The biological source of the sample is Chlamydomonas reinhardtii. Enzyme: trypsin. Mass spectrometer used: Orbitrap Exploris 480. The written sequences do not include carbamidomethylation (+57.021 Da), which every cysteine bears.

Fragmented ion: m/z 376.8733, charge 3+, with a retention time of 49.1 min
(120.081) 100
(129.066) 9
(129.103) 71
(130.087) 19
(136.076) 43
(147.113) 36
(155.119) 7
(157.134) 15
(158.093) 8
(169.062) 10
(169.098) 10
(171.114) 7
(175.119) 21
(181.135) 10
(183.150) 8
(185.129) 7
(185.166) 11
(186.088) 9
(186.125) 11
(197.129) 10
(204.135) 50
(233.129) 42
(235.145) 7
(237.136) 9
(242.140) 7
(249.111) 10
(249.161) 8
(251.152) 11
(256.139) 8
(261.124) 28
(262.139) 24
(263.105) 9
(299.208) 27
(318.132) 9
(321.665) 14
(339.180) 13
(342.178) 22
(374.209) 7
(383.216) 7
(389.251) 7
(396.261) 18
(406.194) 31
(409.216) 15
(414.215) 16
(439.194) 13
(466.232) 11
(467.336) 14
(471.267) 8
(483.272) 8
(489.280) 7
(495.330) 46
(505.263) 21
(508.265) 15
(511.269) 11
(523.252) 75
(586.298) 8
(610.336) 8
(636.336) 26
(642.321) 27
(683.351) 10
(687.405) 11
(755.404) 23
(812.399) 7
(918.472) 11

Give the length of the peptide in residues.
Residues: 10.

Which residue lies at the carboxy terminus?
Lysine [K].

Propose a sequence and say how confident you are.
1. LPYLHVSDGK - 99%

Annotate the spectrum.
ion	m/z
y1-H2O+	129.103
y2+	204.135
Imm-Y	136.076
y1+	147.113
y4+	406.194
y6+	642.321
y7+	755.404
y5+	505.263
y1-NH3+	130.087
internal YLH	414.215
y9++	508.265
y6++	321.665
internal HVSD	439.194
y9+++	339.180
internal PYLH	511.269
y8+	918.472
y2-H2O+	186.125
a2+	183.150
internal PYLHV	610.336
b3+	374.209
Likely co-fragmented peptide: KVAPVLGGFDK, 3+, precursor 377.56. Ions: y2+ 262.139, b3+ 299.208, b4+ 396.261, y4+ 466.232, b5+ 495.330, y5+ 523.252, y6+ 636.336